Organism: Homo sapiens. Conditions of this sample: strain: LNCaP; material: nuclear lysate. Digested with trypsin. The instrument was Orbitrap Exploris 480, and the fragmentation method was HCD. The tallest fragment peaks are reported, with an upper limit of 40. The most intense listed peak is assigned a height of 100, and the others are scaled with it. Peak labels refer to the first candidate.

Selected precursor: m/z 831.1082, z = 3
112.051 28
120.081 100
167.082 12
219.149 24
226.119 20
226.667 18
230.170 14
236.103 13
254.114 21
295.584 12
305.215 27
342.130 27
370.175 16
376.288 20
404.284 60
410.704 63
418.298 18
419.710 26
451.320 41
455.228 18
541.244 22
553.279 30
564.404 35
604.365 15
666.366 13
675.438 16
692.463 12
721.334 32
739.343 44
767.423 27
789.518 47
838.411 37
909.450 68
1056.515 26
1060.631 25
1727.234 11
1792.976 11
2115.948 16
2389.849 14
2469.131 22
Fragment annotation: Imm-F 120.081 | b6 909.450 | y4 789.518 | b4 739.343 | y1 451.320 | b5 838.411 | y2 564.404 | b4-H2O 721.334 | intact tag 305.215 | b7 1056.515 | y7 1060.631 | b2 541.244 | internal PQ 226.119 | y3-NH3 675.438 | y3 692.463
Best candidate: (+304.21)-C(+45.99)SPTVAFVEFPSSPQLK(+304.21)
P(correct): 99%
Precursor error: -4.8 ppm; Cleavages seen: 10 of 16; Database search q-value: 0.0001; Protein match: LIM and calponin homology domains-containing protein 1 (LIMCH1, Q9UPQ0); Measured neutral mass: 2490.303 Da; Residues the ladder does not order: C1-S2, P3-T4, V8-F10, P11-S13